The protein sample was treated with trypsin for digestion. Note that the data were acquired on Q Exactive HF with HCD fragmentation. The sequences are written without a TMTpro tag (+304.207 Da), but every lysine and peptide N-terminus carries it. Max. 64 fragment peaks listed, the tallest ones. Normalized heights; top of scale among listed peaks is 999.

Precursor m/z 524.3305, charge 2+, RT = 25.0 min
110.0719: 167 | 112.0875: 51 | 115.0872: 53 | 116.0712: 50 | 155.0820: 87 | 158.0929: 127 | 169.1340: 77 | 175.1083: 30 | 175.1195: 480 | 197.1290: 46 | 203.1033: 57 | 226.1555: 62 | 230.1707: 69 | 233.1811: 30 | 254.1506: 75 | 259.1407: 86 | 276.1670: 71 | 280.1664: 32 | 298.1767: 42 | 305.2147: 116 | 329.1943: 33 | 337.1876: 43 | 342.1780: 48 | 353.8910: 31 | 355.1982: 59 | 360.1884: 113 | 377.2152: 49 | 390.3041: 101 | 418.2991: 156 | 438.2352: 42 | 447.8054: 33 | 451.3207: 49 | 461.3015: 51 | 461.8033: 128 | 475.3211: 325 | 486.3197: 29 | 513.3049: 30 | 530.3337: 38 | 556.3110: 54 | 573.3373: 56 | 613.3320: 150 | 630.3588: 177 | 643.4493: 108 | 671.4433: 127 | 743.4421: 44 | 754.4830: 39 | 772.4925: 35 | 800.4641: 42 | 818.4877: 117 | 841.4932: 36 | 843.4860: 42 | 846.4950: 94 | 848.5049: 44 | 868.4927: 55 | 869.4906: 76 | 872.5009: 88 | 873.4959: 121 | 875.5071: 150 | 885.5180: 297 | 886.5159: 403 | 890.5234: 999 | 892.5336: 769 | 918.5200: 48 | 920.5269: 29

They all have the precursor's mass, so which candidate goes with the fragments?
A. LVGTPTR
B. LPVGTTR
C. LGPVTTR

C: LGPVTTR. b and y ions matched to peaks: 5 for A, 7 for B and 9 for C.

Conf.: confident
Marked peaks: 175.1195 -> y1 +R; 276.1670 -> y2 +T; 377.2152 -> y3 +T; 573.3373 -> y5 +PV; 630.3588 -> y6 +G; 418.2991 -> b1 +L; 475.3211 -> b2 +G; 671.4433 -> b4 +PV; 772.4925 -> b5 +T; 158.0929 -> y1-NH3; 259.1407 -> y2-NH3; 360.1884 -> y3-NH3; 556.3110 -> y5-NH3; 613.3320 -> y6-NH3; 754.4830 -> b5-H2O; 390.3041 -> a1; 643.4493 -> a4; 254.1506 -> int. GPV; 280.1664 -> int. PVT-H2O; 298.1767 -> int. PVT; 355.1982 -> int. GPVT; 112.0875 -> imm R-NH3; 305.2147 -> intact tag